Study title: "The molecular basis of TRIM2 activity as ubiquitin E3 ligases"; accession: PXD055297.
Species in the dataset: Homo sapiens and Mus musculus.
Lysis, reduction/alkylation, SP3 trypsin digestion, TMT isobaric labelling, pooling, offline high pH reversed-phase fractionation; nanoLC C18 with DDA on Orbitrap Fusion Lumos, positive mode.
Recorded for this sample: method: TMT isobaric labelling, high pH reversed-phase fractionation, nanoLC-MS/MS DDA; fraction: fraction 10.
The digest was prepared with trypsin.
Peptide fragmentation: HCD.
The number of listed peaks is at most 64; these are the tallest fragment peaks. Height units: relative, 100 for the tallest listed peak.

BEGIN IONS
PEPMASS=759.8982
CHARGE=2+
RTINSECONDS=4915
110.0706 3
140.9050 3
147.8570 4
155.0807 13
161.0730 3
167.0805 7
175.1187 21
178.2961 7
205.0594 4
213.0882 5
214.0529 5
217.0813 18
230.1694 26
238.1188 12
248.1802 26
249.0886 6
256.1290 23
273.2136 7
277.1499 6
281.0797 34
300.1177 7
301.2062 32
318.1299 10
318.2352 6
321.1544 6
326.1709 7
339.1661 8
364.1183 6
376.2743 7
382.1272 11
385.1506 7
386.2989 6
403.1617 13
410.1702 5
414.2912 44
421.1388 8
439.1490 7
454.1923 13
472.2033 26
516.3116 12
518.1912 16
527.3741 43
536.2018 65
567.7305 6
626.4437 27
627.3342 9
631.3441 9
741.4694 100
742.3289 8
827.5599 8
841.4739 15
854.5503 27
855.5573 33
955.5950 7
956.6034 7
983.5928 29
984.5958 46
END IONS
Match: (tmt)-AILVDLEPGTM(ox)D
Confidence in the match: very high
Modified residues: a TMT 6/10/11-plex tag on the N-terminus and oxidation on M11
Chemical formula: C63[13C]4H112N13[15N]O23S
Backbone bonds with an ion: 10 of 11
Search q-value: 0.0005
Neutral mass: 1517.782 Da
Termini: one end was not made by the enzyme
Annotated peaks:
281.0797	y2
382.1272	y3
439.1490	y4
536.2018	y5
301.2062	b1
414.2912	b2
527.3741	b3
626.4437	b4
741.4694	b5
854.5503	b6
983.5928	b7
217.0813	y2-CH4SO
318.1299	y3-CH4SO
364.1183	y3-H2O
421.1388	y4-H2O
472.2033	y5-CH4SO
518.1912	y5-H2O
273.2136	a1
386.2989	a2
955.5950	a7
155.0807	internal PG
238.1188	internal PGT-H2O
249.0886	internal TM(ox)
256.1290	internal PGT
403.1617	internal PGTM(ox)
230.1694	whole tag
956.6034	a7 isotope